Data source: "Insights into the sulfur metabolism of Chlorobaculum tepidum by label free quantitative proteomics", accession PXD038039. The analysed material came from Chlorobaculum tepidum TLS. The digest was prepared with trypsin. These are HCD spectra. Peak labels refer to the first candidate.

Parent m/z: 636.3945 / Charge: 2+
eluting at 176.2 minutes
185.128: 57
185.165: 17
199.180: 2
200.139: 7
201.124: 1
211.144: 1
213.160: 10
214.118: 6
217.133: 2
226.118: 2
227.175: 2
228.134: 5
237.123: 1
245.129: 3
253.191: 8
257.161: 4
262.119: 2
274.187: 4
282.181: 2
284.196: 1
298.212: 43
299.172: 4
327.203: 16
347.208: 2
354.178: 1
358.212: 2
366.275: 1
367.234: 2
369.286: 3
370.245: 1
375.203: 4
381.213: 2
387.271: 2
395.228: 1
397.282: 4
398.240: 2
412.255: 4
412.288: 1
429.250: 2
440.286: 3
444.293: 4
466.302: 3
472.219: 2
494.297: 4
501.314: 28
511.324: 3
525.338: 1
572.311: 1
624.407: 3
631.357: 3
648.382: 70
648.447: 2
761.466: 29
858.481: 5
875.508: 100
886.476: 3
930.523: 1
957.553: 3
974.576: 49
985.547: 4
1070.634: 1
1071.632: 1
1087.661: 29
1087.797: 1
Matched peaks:
274.187: y2 +VR
387.271: y3 +I
444.293: y4 +G
501.314: y5 +G
648.382: y6 +F
761.466: y7 +I
875.508: y8 +N
974.576: y9 +V
1087.661: y10 +L
185.128: b2 +AI
298.212: b3 +L
397.282: b4 +V
511.324: b5 +N
624.407: b6 +I
257.161: y2-NH3
370.245: y3-NH3
631.357: y6-NH3
858.481: y8-NH3
957.553: y9-NH3
1070.634: y10-NH3
494.297: b5-NH3
369.286: a4
185.165: LV-CO internal
199.180: IL-CO internal
200.139: NI-CO internal
213.160: LV internal
214.118: VN internal
227.175: IL internal
228.134: NI internal
262.119: FGG internal
327.203: LVN internal
375.203: NIF internal
440.286: ILVN internal
1071.632: y10-NH3 13C
Possible identities: {"AILVNIFGGIVR": "near certain, 99%"}
Modified residues: none; Chemical formula: C60H102N16O14; Intensity explained: 89%; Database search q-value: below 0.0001; From protein: Succinate--CoA ligase [ADP-forming] subunit beta (sucC, Q8KFE7); Location: 317-328; Residues whose order the peaks leave open: A1-I2, V11-R12